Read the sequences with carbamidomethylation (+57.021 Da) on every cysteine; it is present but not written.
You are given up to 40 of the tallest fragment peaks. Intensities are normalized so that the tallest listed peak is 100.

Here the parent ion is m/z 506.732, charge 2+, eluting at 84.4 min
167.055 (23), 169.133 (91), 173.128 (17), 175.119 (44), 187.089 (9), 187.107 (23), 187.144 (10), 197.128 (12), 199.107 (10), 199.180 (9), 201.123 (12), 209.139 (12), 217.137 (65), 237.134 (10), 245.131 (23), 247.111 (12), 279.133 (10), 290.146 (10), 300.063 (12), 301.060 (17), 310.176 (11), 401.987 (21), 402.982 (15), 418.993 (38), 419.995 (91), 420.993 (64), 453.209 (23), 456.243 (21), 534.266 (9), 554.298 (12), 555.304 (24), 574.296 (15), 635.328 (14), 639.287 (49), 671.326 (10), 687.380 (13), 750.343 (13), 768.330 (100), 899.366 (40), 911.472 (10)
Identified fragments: 175.119 = y(1), 290.146 = y(2), 453.209 = y(3), 639.287 = y(4), 768.330 = y(5), 899.366 = y(6), 245.131 = b(2), 217.137 = a(2)
Peptide candidates:
#1 LMEWYDR: near certain
Elemental formula: C46H65N11O13S | Cleavages seen: 6 of 6 | Source protein: ADP-ribosylglycohydrolase (draG, O66816) | Location: 91-97 | Protein's organism: Aquifex aeolicus

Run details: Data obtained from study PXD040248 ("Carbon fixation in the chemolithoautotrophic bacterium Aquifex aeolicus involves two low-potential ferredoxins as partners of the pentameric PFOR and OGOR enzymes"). The sample is from Aquifex aeolicus. Digestion was done with trypsin. Spectra from Q Exactive, fragmentation method HCD.